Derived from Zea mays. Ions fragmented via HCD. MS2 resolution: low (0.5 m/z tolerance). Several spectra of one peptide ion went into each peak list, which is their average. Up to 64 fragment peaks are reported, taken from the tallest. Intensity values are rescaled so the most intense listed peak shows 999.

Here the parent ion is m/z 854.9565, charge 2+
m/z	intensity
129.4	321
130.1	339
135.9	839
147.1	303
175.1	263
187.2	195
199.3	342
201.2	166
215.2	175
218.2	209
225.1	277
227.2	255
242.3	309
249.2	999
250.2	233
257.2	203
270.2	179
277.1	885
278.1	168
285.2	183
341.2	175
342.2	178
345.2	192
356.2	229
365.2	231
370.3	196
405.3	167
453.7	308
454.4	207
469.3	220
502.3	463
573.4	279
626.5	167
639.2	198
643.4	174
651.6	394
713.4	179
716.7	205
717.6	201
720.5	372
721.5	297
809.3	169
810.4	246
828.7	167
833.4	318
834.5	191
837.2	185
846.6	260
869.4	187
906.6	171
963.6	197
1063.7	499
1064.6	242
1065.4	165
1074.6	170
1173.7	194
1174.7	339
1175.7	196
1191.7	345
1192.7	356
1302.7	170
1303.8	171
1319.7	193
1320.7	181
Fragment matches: y(1) +K (147.1); y(2) +A (218.2); y(3) +F (365.2); y(4) +H (502.3); y(5) +A (573.4); y(6) +F (720.5); y(7) +I (833.4); y(9) +TE (1063.7); y(10) +Q (1191.7); y(11) +Q (1319.7); b(2) +YL (277.1); y(2)-NH3 (201.2); y(10)-H2O (1173.7); y(11)-NH3 (1302.7); a(2) (249.2); y(7) isotope (834.5); y(9) isotope (1064.6); y(11)-NH3 isotope (1303.8); y(11) isotope (1320.7)
Peptide candidates: {"YLLQQTEIFAHFAK": "very strong"}
Modified residues: none | Intensity explained: 37% | Backbone bonds with an ion: 11 of 13 | Order not shown by the fragments: Y1-L2, T6-E7